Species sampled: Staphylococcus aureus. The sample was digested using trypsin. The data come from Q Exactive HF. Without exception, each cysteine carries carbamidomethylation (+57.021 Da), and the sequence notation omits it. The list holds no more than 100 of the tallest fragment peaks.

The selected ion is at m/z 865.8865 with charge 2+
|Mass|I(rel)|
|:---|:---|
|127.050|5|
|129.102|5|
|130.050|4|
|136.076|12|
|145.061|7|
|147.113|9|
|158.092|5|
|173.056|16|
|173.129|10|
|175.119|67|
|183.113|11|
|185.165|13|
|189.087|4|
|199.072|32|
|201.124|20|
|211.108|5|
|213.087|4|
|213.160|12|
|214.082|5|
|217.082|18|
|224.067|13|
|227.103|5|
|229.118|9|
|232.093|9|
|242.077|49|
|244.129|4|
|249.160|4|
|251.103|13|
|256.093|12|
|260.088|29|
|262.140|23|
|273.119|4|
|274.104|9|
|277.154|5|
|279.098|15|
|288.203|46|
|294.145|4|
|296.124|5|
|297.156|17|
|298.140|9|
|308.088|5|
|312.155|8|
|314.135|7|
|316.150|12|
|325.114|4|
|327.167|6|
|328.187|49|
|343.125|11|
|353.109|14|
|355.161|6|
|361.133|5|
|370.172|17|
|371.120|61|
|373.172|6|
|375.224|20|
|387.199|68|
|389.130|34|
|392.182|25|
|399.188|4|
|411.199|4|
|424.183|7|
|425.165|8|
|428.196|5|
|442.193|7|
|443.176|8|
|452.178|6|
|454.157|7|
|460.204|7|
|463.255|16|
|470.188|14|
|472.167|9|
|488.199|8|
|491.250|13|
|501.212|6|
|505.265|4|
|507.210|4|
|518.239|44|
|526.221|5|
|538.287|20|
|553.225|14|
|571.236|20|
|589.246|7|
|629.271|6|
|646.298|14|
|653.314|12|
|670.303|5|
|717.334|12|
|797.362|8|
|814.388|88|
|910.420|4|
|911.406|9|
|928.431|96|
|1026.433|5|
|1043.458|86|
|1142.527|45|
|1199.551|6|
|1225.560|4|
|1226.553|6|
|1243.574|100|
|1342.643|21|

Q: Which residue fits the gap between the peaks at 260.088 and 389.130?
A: With a residue mass of 129.043, glutamate (E) matches the gap of 129.042.

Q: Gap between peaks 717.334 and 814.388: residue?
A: Here the gap is 97.054, a match for proline (P) with its residue mass of 97.053.

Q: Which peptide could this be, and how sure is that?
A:
1. DGSEVTVDNPAQMPDR [99%]

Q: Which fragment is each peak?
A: 1243.574 -> y11; 928.431 -> y8; 814.388 -> y7; 1043.458 -> y9; 387.199 -> y3; 175.119 -> y1; 371.120 -> b4-H2O; 242.077 -> b3-H2O; 1142.527 -> y10; 518.239 -> y4; 389.130 -> b4; 199.072 -> internal SE-H2O; 260.088 -> b3; 1342.643 -> y12; 201.124 -> internal VT; 571.236 -> b6-H2O; 217.082 -> internal SE; 370.172 -> y3-NH3; 297.156 -> internal PAQ; 173.056 -> b2; 470.188 -> b5-H2O; 646.298 -> y5; 256.093 -> internal GSE-H2O; 717.334 -> y6; 316.150 -> internal SEV; 183.113 -> internal VT-H2O; 173.129 -> internal VT-CO; 298.140 -> internal SEV-H2O; 229.118 -> internal EV; 274.104 -> internal GSE; 911.406 -> y8-NH3; 232.093 -> a3; 488.199 -> b5; 797.362 -> y7-NH3; 460.204 -> a5; 145.061 -> a2; 589.246 -> b6; 1226.553 -> y11-NH3; 629.271 -> y5-NH3; 373.172 -> internal GSEV; 501.212 -> y4-NH3; 1026.433 -> y9-NH3; 670.303 -> b7-H2O; 361.133 -> a4; 158.092 -> y1-NH3; 211.108 -> internal EV-H2O; 428.196 -> internal PAQM; 910.420 -> y8-H2O; 411.199 -> internal NPAQ; 189.087 -> internal SE-CO; 273.119 -> y2-NH3; 213.087 -> internal PD; 1225.560 -> y11-H2O

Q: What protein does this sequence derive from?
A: Elongation factor 4 (lepA, P65271), residues 387 to 402.

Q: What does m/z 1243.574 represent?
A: The signal at m/z 1243.574 is annotated y11: the last 11 residues (TVDNPAQMPDR), charge 1+.

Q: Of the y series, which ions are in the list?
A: y1, y3, y4, y5, y6, y7, y8, y9, y10, y11 and y12.